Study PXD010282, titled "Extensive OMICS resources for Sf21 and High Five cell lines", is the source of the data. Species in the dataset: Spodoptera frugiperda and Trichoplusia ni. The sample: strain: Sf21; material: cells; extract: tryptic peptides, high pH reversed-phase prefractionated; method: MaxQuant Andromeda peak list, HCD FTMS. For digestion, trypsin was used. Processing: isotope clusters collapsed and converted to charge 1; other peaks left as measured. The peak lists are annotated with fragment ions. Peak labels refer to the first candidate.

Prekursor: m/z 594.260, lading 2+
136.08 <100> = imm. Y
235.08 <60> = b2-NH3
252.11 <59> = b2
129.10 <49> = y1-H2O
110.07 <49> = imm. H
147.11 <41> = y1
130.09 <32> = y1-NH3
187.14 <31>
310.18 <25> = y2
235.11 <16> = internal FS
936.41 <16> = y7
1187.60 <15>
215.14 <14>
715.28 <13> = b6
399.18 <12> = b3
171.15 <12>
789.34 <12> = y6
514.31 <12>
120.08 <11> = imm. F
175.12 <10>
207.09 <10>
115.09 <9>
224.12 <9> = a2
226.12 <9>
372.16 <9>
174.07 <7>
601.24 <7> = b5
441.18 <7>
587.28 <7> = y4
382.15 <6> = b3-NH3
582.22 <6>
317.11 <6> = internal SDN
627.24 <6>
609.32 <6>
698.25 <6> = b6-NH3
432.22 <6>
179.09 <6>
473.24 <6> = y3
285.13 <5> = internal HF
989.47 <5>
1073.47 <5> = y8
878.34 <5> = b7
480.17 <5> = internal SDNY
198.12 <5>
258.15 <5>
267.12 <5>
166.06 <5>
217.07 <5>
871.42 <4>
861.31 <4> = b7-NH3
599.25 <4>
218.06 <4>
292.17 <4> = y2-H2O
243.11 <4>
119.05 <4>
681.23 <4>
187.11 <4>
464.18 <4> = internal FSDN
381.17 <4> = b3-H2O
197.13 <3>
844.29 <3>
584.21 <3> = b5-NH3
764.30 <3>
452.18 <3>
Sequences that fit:
* NHFSDNYYK | confident, 99%
Mods: none
Elemental formula: C54H70N14O17
Backbone bonds with an ion: 7 of 8